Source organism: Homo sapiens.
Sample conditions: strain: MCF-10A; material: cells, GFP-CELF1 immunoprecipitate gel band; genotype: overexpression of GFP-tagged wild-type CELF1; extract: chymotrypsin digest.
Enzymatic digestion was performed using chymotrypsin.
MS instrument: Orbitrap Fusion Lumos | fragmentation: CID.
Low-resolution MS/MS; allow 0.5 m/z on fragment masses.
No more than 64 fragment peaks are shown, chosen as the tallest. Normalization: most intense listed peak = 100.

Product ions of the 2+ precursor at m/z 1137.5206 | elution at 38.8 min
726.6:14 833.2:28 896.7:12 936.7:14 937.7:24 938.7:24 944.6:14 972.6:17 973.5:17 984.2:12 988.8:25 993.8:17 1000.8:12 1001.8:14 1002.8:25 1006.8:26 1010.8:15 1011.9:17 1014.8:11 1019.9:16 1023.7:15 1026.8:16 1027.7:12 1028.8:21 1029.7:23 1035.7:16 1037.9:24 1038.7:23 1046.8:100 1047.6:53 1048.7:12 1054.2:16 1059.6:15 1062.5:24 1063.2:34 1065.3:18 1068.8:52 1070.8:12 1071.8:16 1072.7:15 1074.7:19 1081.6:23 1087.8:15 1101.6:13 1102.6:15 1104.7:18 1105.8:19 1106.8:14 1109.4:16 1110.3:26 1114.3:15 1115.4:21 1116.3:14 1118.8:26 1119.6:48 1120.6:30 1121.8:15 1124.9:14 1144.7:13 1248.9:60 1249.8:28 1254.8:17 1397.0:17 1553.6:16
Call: NGGLGSSGLSNGTGSTMEALTQAY picked at isotope +1 (prob. 0.45)
Ions assigned: y10 = 1114.3, b13 = 1102.6, b11 = 944.6